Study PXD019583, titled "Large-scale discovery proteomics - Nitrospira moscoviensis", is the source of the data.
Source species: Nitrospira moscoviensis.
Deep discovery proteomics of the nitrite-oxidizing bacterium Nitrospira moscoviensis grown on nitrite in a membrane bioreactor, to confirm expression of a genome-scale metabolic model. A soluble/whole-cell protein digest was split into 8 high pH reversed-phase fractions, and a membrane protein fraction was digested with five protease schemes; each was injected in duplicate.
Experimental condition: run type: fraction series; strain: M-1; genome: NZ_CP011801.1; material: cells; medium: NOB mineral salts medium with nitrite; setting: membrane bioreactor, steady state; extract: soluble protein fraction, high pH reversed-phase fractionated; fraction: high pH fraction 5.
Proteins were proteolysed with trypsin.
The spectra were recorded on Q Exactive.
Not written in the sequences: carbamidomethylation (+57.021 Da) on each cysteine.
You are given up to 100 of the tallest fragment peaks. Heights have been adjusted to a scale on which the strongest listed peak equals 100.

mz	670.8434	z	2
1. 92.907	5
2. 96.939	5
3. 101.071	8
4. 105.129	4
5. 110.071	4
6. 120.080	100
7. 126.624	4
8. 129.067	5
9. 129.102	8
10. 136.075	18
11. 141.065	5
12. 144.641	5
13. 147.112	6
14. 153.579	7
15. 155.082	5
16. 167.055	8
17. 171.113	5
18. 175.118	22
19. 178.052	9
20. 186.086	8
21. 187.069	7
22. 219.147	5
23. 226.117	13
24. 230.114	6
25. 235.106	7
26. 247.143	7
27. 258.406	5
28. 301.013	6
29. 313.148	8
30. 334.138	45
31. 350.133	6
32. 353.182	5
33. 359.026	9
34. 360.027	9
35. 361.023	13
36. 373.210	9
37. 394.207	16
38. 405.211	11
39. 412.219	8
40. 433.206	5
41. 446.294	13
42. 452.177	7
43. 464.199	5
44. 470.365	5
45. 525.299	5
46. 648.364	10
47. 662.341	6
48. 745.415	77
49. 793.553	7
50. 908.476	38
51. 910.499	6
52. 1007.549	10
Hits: {"ADFVYPSSVSIR": "99%"}
Intensity explained: 58%
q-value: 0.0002
Protein: Acetolactate synthase (ilvI, A0A0K2G8J7)
Position in protein: 169-180
Measured neutral mass: 1339.672 Da
Matched peaks: 120.080 imm(F); 136.075 imm(Y); 175.118 y1+; 187.069 b2+; 219.147 internal FV-CO; 247.143 internal FV; 334.138 b3+; 373.210 y7++; 405.211 a4+; 433.206 b4+; 648.364 y6+; 745.415 y7+; 908.476 y8+; 1007.549 y9+